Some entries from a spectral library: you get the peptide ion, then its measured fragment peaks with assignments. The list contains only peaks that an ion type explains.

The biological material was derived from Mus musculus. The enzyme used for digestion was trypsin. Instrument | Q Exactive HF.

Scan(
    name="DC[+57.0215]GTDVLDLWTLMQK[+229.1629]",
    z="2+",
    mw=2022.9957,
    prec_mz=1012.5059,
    peak_mz=np.array([1035.584, 849.507, 748.459, 635.375, 504.334, 487.307, 434.134, 416.123, 376.276, 319.107, 301.096, 276.065, 274.103, 256.093, 248.070, 230.170, 159.092, 133.043]),
    abundance=np.array([14, 29, 20, 39, 37, 15, 22, 15, 71, 10, 12, 33, 11, 10, 10, 100, 18, 10]),
    label=["y6", "y5", "y4", "y3", "y2", "y2-NH3", "b4", "b4-H2O", "y1", "internal-C[+57.0215]GT", "internal-C[+57.0215]GT-H2O", "b2", "internal-GTD", "internal-GTD-H2O", "a2", "cleaved tag", "Imm-W", "Imm-C(cam)"]
)
Estimated confidence: 99%

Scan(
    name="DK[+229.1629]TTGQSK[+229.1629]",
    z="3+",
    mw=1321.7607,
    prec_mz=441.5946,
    peak_mz=np.array([648.388, 631.362, 591.367, 574.340, 556.330, 473.292, 463.308, 445.297, 376.276, 230.170]),
    abundance=np.array([15, 7, 12, 17, 12, 38, 45, 9, 39, 100]),
    label=["y4", "y4-NH3", "y3", "b3", "b3-H2O", "b2", "y2", "a2", "y1", "cleaved tag"]
)
Estimated confidence: 99%